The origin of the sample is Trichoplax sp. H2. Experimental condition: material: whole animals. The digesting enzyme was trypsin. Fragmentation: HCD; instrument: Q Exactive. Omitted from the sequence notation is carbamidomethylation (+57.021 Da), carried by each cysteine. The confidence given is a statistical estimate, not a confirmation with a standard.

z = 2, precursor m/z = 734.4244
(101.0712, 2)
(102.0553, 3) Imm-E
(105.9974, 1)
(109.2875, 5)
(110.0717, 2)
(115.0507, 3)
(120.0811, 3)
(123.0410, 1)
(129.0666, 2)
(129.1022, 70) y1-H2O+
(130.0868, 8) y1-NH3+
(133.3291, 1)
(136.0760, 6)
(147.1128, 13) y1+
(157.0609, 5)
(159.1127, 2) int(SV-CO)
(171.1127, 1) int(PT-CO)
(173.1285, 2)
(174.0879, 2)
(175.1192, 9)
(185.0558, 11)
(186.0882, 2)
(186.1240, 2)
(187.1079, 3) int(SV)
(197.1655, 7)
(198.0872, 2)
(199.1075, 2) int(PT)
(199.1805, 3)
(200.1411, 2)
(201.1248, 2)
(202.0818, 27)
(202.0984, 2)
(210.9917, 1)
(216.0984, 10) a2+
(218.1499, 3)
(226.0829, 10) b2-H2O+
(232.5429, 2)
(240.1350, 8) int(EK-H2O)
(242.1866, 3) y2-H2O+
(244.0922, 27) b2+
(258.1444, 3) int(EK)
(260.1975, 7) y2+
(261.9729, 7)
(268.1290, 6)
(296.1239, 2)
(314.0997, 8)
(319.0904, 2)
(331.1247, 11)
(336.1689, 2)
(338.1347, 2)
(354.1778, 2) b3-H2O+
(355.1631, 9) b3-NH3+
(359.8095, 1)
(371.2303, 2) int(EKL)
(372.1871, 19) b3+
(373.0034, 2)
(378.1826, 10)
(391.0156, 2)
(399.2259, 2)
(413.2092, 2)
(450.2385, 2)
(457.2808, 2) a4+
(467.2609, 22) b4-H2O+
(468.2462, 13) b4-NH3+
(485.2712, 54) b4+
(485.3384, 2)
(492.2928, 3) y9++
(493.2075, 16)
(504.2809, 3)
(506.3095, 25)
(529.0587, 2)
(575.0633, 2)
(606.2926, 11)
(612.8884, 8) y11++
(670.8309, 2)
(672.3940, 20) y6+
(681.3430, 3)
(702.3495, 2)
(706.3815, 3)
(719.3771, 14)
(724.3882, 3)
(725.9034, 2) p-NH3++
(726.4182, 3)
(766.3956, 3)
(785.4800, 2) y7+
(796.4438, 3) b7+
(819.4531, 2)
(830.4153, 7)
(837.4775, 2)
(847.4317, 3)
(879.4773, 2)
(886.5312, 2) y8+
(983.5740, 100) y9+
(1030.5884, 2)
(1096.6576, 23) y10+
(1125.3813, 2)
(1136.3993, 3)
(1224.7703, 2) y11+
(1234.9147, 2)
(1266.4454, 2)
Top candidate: NEKLPTLPESVLK (confidence 99%)
Mods: none; Molecular formula: C66H114N16O21; Precursor error: -0.1 ppm; From protein: Large ribosomal subunit protein uL30 (TRIADDRAFT_36785, B3SD15); Location: 5-17; Neutral mass: 1466.834 Da; Residues whose order the peaks leave open: N1-E2, P8-V11